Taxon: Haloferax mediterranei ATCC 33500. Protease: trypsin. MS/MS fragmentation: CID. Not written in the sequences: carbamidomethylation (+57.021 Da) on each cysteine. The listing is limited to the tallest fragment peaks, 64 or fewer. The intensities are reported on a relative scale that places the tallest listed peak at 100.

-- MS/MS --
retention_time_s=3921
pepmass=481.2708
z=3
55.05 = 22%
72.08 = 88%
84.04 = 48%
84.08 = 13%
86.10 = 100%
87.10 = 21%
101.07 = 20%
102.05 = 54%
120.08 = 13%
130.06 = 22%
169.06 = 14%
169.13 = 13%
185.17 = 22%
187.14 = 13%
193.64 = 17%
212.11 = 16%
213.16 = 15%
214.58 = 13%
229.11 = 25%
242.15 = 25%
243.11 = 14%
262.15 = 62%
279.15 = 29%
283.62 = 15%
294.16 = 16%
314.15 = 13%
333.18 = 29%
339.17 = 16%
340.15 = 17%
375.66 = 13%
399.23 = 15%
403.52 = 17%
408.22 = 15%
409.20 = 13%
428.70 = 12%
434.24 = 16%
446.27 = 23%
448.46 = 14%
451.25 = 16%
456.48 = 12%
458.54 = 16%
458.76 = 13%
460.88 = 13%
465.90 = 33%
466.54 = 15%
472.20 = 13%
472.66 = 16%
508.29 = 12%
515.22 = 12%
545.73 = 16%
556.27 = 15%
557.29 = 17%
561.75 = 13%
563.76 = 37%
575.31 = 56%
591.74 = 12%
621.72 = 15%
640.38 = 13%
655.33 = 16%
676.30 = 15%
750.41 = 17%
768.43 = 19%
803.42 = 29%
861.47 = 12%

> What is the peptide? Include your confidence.
VLAGGGAIEVELASR
Confidence in the match: 0.99

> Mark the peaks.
{"72.08": "immonium V", "84.04": "immonium E-H2O", "86.10": "immonium L/I", "102.05": "immonium E", "185.17": "a(2)", "213.16": "b(2)", "242.15": "internal-LAG", "243.11": "internal-AGGG", "262.15": "y(2)", "279.15": "y(5)-H2O 2+", "333.18": "y(3)", "446.27": "y(4)", "458.76": "y(8) 2+", "508.29": "b(7)-H2O", "575.31": "y(5)", "750.41": "b(9)-H2O", "768.43": "b(9)", "803.42": "y(7)"}

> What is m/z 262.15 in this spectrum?
The identity of the m/z 262.15 peak is y(2): the last 2 residues (SR), charge 1+.

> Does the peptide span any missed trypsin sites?
Count: 0.

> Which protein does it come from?
Thermosome, beta subunit (thsB, I3R1P8), residues 408 to 422 (not unique: other genes encoding it, 1).